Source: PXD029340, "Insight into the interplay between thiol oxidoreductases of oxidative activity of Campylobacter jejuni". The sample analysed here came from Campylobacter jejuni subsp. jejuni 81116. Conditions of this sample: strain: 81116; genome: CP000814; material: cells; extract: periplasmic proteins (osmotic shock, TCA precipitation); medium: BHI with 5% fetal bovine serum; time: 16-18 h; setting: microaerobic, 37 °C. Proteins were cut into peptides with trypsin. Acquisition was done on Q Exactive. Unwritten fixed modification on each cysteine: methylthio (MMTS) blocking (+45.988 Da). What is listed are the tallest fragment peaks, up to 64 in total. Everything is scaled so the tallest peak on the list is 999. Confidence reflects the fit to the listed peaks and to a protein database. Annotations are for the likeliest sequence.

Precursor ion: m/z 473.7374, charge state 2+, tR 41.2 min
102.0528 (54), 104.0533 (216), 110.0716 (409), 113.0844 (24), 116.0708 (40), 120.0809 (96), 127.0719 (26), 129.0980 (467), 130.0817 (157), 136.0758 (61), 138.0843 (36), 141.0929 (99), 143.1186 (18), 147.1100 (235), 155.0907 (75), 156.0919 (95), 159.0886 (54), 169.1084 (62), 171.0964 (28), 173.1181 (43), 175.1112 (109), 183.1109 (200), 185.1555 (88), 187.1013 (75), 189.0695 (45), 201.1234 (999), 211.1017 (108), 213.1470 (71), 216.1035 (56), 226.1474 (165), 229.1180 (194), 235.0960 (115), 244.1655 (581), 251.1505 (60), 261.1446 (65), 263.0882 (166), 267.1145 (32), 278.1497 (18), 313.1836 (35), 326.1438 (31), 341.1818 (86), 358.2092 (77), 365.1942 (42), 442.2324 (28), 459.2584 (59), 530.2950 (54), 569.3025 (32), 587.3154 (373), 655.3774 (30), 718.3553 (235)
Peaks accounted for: y1 at 147.1100, y2 at 244.1655, y3 at 358.2092, y4 at 459.2584, y5 at 530.2950, y6 at 587.3154, y7 at 718.3553, b2 at 229.1180, y3-NH3 at 341.1818, y4-NH3 at 442.2324, y6-H2O at 569.3025, a2 at 201.1234, int(MG) at 189.0695, imm M at 104.0533
Top hit: DLMGATNPK [99%]
Mods: none
Share of listed intensity explained: 49%
Cleavages seen: 7 of 8
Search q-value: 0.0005
Protein match: Nucleoside diphosphate kinase (ndk, A8FKC1)
Organism: Campylobacter jejuni
Neutral mass: 945.460 Da